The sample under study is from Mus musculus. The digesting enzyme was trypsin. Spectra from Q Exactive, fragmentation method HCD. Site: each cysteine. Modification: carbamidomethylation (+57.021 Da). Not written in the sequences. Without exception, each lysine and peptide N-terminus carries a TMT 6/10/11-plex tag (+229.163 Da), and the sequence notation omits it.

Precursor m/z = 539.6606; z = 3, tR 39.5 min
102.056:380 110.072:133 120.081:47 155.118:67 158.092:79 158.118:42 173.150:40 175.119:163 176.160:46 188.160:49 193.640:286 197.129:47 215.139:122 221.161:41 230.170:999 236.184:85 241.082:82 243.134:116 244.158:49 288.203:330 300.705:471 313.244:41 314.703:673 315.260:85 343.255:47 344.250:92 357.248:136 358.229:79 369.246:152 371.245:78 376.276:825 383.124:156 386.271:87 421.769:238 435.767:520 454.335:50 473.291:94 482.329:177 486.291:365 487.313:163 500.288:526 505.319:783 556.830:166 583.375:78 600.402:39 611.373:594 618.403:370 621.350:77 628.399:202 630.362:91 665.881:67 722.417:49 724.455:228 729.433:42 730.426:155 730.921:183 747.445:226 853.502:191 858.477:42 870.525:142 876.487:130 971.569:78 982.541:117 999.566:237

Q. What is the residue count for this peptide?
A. A total of 9 residues.

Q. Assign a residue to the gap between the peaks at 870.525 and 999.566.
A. The spacing comes out at 129.041. That corresponds to glutamate (E), residue mass 129.043.

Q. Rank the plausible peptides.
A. {"RLEIEELEK": "99%"}

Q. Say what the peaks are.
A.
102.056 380 imm. E
110.072 133 n/a
120.081 47 n/a
155.118 67 n/a
158.092 79 n/a
158.118 42 n/a
173.150 40 n/a
175.119 163 n/a
176.160 46 n/a
188.160 49 n/a
193.640 286 b(1)++
197.129 47 n/a
215.139 122 int. LE-CO
221.161 41 n/a
230.170 999 cleaved tag
236.184 85 n/a
241.082 82 n/a
243.134 116 int. LE
244.158 49 y(2)-H2O++
288.203 330 n/a
300.705 471 n/a
313.244 41 n/a
314.703 673 b(3)++
315.260 85 n/a
343.255 47 n/a
344.250 92 n/a
357.248 136 n/a
358.229 79 n/a
369.246 152 n/a
371.245 78 b(4)++
376.276 825 y(1)
383.124 156 n/a
386.271 87 b(1)
421.769 238 n/a
435.767 520 b(5)++
454.335 50 n/a
473.291 94 n/a
482.329 177 b(2)-NH3
486.291 365 n/a
487.313 163 y(2)-H2O
500.288 526 b(6)++
505.319 783 y(2)
556.830 166 b(7)++
583.375 78 n/a
600.402 39 a(3)
611.373 594 b(3)-NH3
618.403 370 y(3)
621.350 77 b(8)++
628.399 202 b(3)
630.362 91 n/a
665.881 67 n/a
722.417 49 n/a
724.455 228 b(4)-NH3
729.433 42 y(4)-H2O
730.426 155 y(4)-NH3
730.921 183 n/a
747.445 226 y(4)
853.502 191 b(5)-NH3
858.477 42 y(5)-H2O
870.525 142 b(5)
876.487 130 y(5)
971.569 78 y(6)-H2O
982.541 117 b(6)-NH3
999.566 237 b(6)

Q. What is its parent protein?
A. Titin (Ttn, A2ASS6), residues 9511 to 9519.

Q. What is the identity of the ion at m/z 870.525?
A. m/z 870.525 corresponds to b(5), i.e. the first 5 residues (RLEIE), charge 1+.